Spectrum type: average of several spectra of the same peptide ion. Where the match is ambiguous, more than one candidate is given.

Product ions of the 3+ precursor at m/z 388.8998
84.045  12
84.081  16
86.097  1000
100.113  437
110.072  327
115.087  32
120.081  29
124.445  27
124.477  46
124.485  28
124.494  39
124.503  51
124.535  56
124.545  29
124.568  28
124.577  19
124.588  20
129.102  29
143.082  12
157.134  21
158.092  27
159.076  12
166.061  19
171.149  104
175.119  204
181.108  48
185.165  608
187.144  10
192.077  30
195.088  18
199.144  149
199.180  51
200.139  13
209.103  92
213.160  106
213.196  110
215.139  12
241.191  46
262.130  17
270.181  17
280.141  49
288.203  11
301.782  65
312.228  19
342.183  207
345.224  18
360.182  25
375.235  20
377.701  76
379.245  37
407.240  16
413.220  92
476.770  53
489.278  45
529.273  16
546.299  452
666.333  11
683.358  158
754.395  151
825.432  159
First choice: VII[Methyl]AAHGNSLR (99%)
PTMs: methylation on I3
Formula: C51H89N17O14
Theoretical neutral mass: 1163.6775 Da
Intensity explained: 79%
Source protein: 2,3-bisphosphoglycerate-dependent phosphoglycerate mutase (gpmA, P62707)
Taxon: Escherichia coli
Order taken from the database: V1-I2
Fragment ions: 86.097 = Imm-L/I, 110.072 = Imm-H, 115.087 = internal AA-28, 143.082 = internal AA, 158.092 = y1-17, 171.149 = internal I[Methyl]A-28, 175.119 = y1, 181.108 = internal AH-28, 185.165 = a2, 195.088 = internal HG, 199.144 = internal I[Methyl]A, 209.103 = internal AH, 213.160 = b2, 213.196 = internal II[Methyl]-28, 241.191 = internal II[Methyl], 270.181 = internal I[Methyl]AA, 280.141 = internal AAH, 288.203 = y2, 312.228 = internal II[Methyl]A, 342.183 = y6^2, 375.235 = y3, 377.701 = y7^2, 407.240 = internal I[Methyl]AAH, 413.220 = y8^2, 476.770 = y9^2, 489.278 = y4, 529.273 = y5-17, 546.299 = y5, 666.333 = y6-17, 683.358 = y6, 754.395 = y7, 825.432 = y8

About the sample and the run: Taxonomy: Escherichia coli. Tandem mass spectra were obtained by HCD.